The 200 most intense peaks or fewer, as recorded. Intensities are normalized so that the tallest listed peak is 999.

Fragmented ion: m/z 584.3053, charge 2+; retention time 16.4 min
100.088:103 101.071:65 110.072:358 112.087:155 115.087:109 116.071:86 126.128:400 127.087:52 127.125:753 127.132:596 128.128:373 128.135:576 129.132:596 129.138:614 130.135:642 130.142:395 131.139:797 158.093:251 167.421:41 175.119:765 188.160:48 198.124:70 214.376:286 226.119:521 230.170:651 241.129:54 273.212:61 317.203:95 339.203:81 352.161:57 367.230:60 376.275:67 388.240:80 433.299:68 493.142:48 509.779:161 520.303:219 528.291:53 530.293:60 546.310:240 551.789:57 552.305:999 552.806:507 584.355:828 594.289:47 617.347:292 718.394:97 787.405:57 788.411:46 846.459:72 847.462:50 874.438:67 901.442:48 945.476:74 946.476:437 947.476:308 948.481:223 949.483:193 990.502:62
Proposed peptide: [+229.1629]-SAGTATQM[+15.9949]R (almost certain, 99%)
Modified residues: a TMT 6/10/11-plex tag on the N-terminus and oxidation on M8; Calculated monoisotopic mass: 1166.5917 Da; Intensity explained: 67%; Bonds covered: 7 of 8; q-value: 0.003; Measured neutral mass: 1166.596 Da
Assigned peaks:
mz,ion
175.119,y1 +R
317.203,b1 +[+229.1629]-S
388.240,b2 +A
546.310,b4 +GT
617.347,b5 +A
718.394,b6 +T
846.459,b7 +Q
158.093,y1-17
787.405,y8-64
552.305,precursor-64^2+
101.071,imm. Q
112.087,imm. R-17
230.170,tag ion
126.128,reporter ion
127.125,reporter ion
127.132,reporter ion
128.128,reporter ion
128.135,reporter ion
129.132,reporter ion
129.138,reporter ion
130.135,reporter ion
130.142,reporter ion
131.139,reporter ion
552.806,precursor-64^2+ isotope
788.411,y8-64 isotope
847.462,b7 isotope

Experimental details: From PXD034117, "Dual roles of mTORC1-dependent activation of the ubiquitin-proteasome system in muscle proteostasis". The sample is from Mus musculus. Sample details: material: skeletal muscle. Proteins were subjected to digestion with trypsin. Data were collected on Q Exactive HF.